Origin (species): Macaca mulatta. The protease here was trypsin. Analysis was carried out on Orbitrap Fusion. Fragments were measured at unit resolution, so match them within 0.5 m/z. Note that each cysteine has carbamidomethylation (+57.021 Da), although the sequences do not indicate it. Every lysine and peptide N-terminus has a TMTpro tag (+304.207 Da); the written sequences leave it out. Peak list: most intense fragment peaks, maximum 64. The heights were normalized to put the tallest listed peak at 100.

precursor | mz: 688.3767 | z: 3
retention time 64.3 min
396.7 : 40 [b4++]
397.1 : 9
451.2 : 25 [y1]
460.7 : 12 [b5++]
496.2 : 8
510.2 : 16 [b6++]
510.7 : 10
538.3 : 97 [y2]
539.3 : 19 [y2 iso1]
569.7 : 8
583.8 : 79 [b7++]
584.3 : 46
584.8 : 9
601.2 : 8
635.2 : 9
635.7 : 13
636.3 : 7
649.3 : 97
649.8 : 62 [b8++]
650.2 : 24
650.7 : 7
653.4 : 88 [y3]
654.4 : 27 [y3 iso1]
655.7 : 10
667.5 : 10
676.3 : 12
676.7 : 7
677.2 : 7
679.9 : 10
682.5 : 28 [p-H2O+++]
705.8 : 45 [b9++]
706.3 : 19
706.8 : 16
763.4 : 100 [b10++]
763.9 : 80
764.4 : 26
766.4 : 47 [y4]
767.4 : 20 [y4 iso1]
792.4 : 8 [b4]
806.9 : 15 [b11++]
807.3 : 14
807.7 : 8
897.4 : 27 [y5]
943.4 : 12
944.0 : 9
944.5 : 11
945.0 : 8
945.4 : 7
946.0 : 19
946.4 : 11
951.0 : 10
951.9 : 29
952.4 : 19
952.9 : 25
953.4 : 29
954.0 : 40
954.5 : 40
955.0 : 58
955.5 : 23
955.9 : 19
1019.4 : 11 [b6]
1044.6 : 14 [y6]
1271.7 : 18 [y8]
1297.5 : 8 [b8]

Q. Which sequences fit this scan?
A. RSEDQVFMIDSK
Reliability: firm

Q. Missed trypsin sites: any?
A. Yes, 1: after R1.